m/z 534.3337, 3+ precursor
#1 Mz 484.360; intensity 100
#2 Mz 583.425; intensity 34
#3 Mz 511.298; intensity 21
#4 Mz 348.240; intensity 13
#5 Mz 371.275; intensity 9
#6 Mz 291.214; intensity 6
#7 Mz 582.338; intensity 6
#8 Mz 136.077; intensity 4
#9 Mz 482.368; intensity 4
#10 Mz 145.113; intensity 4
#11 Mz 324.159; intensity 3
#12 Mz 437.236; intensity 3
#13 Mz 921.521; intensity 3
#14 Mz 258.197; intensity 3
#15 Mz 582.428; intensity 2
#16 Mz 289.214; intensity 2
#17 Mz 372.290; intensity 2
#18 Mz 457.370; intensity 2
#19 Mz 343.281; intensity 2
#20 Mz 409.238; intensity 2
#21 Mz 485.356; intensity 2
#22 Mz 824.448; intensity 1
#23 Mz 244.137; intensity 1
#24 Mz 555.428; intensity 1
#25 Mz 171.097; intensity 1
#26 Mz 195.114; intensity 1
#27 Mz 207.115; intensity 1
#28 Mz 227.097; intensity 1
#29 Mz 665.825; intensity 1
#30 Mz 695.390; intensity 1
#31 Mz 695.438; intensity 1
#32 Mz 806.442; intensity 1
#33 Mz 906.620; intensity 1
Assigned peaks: 484.360 is b3, 583.425 is b4, 511.298 is y3, 348.240 is y2, 371.275 is b2, 291.214 is y1, 582.338 is y4, 136.077 is imm. Y, 437.236 is PPEL internal, 921.521 is y7, 258.197 is b1, 343.281 is a2, 824.448 is y6, 195.114 is PP internal, 806.442 is y6-H2O
Top candidate: (+144.10)-LLIVPPELAYGK(+144.10), confident
Molecular formula: C72[13C]6H129N15[15N]2O18
Precursor mass error: -3.2 ppm
Intensity explained: 86%
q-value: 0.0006
Taxon: Corchorus olitorius
Measured neutral mass: 1599.979 Da

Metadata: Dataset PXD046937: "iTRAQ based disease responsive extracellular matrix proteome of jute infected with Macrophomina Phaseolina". Sample source (organism): Corchorus olitorius. Sample details: run type: fraction series; material: seedling extracellular matrix; extract: CaCl2-extracted cell wall proteins; itraq mix: uninfected control (114), Macrophomina phaseolina infected 24 h (115), 48 h (116), 96 h (117); fraction: SCX fraction 1. The proteins were cleaved with trypsin. Run on TripleTOF 6600.